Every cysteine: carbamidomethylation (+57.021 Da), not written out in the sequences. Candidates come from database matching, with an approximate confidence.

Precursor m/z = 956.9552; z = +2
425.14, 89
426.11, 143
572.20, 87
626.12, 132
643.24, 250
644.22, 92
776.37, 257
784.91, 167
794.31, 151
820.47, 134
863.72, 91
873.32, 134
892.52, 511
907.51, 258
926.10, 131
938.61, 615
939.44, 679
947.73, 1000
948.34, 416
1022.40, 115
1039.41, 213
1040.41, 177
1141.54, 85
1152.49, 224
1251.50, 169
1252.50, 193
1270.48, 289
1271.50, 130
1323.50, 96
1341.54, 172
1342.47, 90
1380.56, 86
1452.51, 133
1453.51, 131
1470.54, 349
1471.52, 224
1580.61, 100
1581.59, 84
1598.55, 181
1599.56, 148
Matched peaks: 572.20 (y4), 643.24 (y5 +A), 873.32 (y7 +TE), 1039.41 (y8 +R(+10.01)), 1152.49 (y9 +L), 1251.50 (y10 +V), 1380.56 (y11 +E), 784.91 (y13(2+) +ST), 820.47 (y14(2+) +A), 892.52 (y16(2+) +GS), 1141.54 (b11), 1270.48 (b12 +E), 1341.54 (b13 +A), 1470.54 (b14 +E), 1598.55 (b15 +Q), 425.14 (y3-H2O), 426.11 (y3-NH3), 626.12 (y5-NH3), 1252.50 (b12-H2O), 1323.50 (b13-H2O), 1452.51 (b14-H2O), 1580.61 (b15-H2O), 1022.40 (b10-H2O or y8-NH3), 947.73 (precursor-H2O(2+)), 1271.50 (b12 M+1), 1342.47 (b13 M+1), 1453.51 (b14-H2O M+1), 1471.52 (b14 M+1), 1599.56 (b15 M+1)
Leading candidate: EGSASTEVLR(+10.01)TEAEQCK(+8.01)
How sure: 99%
Formula: C63[13C]12H127N17[15N]6O32S; Calculated monoisotopic mass: 1911.8963 Da; Error: -0.2 ppm; Share of listed intensity explained: 66%; Bond coverage: 13 of 16; Protein match: U5 small nuclear ribonucleoprotein 200 kDa helicase (SNRNP200, O75643); Taxon: Homo sapiens; Order taken from the database: G2-S3, S5-T6, C16-K17

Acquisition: The specimen is from Homo sapiens. Sample conditions: strain: 293T; material: cell lysate; extract: streptavidin affinity purification. The sample was digested using trypsin. Instrument for these spectra: LTQ Orbitrap Velos. The fragment scans are low resolution (about ±0.5 m/z).